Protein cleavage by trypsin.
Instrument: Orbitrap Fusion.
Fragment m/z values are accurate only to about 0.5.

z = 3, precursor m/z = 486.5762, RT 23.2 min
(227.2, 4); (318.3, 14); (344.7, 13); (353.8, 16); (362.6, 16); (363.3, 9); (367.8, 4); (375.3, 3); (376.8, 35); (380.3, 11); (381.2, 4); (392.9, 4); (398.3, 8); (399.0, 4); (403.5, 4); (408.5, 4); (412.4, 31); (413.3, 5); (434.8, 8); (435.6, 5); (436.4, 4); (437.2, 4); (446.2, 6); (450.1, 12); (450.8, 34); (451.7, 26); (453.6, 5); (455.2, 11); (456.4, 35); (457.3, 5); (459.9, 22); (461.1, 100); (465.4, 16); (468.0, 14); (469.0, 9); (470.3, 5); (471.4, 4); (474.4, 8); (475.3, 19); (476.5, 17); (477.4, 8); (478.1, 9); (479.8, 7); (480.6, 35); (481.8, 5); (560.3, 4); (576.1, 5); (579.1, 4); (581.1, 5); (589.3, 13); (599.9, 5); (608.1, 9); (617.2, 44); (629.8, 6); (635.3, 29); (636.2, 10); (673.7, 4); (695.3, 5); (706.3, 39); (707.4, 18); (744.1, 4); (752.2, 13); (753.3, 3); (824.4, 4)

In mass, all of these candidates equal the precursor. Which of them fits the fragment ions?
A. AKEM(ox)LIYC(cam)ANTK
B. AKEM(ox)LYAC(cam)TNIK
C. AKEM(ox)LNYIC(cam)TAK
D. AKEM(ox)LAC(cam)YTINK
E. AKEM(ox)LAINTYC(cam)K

The answer is B, AKEM(ox)LYAC(cam)TNIK.

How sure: firm, 99%
Assignments:
y5-H2O: 617.2
y6: 706.3
p-H2O+++: 480.6
b6++: 376.8
b7++: 412.4
y5: 635.3
y4: 475.3
y6 isotope: 707.4
y6++: 353.8
y5++: 318.3
b5: 589.3
b6: 752.2
y6-H2O++: 344.7
y5 isotope: 636.2
y10++: 629.8
b6 isotope: 753.3